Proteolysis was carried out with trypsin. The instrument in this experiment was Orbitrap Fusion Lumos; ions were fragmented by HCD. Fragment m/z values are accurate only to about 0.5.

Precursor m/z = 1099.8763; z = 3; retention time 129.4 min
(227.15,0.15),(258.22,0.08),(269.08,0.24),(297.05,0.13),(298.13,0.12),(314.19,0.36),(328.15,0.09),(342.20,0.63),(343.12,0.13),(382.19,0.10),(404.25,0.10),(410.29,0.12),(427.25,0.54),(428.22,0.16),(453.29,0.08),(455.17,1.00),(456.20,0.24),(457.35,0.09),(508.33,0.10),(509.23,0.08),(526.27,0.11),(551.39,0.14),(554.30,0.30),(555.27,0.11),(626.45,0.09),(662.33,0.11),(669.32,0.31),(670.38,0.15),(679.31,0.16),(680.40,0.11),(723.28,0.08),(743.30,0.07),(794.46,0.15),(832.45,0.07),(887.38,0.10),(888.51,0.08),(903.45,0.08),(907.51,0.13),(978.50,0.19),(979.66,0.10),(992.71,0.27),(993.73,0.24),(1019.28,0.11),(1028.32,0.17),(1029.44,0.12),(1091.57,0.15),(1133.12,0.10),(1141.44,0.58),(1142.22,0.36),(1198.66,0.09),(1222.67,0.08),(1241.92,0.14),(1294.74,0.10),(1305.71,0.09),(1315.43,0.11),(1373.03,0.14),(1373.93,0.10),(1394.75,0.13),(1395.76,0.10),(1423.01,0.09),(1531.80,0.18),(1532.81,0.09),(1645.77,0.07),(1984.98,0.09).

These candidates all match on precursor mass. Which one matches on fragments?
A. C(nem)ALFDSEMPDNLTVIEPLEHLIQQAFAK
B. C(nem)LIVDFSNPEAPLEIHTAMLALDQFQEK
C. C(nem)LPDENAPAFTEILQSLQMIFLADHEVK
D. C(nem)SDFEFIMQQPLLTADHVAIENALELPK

C(nem)LIVDFSNPEAPLEIHTAMLALDQFQEK, candidate B.

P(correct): 99%
Labelled peaks:
455.17 → b_3
342.20 → b_2
1141.44 → y_20 2+
427.25 → a_3
314.19 → a_2
669.32 → b_5
554.30 → b_4
992.71 → y_17 2+
456.20 → b_3 iso1
978.50 → y_8
1531.80 → y_13
1028.32 → y_18 2+
679.31 → y_5
1091.57 → y_9
670.38 → b_5 iso1
794.46 → y_6
1241.92 → y_22 2+
551.39 → y_4
1373.03 → y_24 2+
1394.75 → y_12
907.51 → y_7
526.27 → a_4
555.27 → b_4 iso1
1315.43 → y_23 2+
1019.28 → y_18-H2O 2+
662.33 → y_5-NH3 or y_17 3+
1395.76 → y_12 iso1
887.38 → y_15 2+
404.25 → y_3
979.66 → y_8 iso1
1532.81 → y_13 iso1
903.45 → b_7
1222.67 → y_10
258.22 → y_2-H2O